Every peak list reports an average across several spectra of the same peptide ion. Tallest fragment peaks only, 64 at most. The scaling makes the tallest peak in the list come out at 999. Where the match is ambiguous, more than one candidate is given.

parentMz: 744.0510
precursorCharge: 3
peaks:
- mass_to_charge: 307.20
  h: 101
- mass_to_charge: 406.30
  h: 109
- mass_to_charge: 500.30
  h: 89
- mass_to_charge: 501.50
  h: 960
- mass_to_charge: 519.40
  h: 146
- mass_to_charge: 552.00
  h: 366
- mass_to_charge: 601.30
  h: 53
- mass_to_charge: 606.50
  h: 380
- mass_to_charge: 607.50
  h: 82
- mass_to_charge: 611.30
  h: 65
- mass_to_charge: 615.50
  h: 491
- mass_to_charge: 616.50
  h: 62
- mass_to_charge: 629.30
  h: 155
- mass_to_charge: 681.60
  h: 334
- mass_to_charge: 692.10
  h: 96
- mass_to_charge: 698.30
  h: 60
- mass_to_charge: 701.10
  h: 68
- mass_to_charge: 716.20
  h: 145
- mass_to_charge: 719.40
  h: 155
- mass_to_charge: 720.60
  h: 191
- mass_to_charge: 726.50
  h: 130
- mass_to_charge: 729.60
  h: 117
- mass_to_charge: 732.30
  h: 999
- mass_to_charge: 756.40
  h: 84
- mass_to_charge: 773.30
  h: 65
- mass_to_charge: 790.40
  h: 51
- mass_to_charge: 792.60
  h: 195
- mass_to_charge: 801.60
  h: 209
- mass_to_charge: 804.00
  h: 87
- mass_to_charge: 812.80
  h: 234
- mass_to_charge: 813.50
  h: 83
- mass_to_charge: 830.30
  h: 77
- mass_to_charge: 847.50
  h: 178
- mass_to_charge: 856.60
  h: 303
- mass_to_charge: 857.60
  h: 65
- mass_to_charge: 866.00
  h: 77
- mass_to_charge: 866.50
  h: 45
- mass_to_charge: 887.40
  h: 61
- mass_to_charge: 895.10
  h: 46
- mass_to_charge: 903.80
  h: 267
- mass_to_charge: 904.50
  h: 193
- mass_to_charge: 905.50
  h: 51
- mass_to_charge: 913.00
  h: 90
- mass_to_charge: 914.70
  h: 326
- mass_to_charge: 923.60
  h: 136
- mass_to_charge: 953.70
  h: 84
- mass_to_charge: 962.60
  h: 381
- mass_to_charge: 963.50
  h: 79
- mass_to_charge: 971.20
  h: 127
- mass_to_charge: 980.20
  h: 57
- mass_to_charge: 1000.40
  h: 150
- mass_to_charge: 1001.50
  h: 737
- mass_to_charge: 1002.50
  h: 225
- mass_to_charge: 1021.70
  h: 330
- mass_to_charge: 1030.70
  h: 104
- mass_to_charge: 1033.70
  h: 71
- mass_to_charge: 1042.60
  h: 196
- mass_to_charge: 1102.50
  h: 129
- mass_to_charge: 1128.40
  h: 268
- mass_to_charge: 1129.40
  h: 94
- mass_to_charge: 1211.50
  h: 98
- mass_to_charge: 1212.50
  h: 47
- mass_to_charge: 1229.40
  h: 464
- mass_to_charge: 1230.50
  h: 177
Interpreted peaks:
307.20 → y2
406.30 → y3
519.40 → y4
719.40 → y6
790.40 → y7
847.50 → y8
904.50 → y9
1001.50 → y10
501.50 → y10²⁺
1102.50 → y11
552.00 → y11²⁺
701.10 → y14²⁺
729.60 → y15²⁺
801.60 → y17²⁺
866.00 → y18²⁺
923.60 → y19²⁺
980.20 → y20²⁺
1030.70 → y21²⁺
500.30 → b5
629.30 → b6
716.20 → b7
773.30 → b8
830.30 → b9
887.40 → b10
1000.40 → b11
1128.40 → b12
615.50 → b13²⁺
756.40 → b17²⁺
812.80 → b18²⁺
856.60 → b19²⁺
913.00 → b20²⁺
962.60 → b21²⁺
1042.60 → b22²⁺
792.60 → y17-H2O²⁺
971.20 → y20-H2O²⁺
1021.70 → y21-H2O²⁺
611.30 → b6-H2O
698.30 → b7-H2O
804.00 → b18-H2O²⁺
953.70 → b21-H2O²⁺
1033.70 → b22-H2O²⁺
601.30 → a6
606.50 → b13-H2O²⁺ or y5
692.10 → y14-H2O²⁺ or b15²⁺
905.50 → y9 13C
1002.50 → y10 13C
1129.40 → b12 13C
Rank 1: AVTLDESGGGLQTPGGALSLVC[Carbamidomethyl]K
Reliability: secure
Modified residues: carbamidomethylation on C22
Calculated monoisotopic mass: 2229.1311 Da
Intensity explained: 71%
Bond coverage: 21 of 22
Stretches of unproven order: A1-V2

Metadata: The sample material stems from Gallus gallus. Fragmentation: CID. MS2 resolution: low (0.5 m/z tolerance).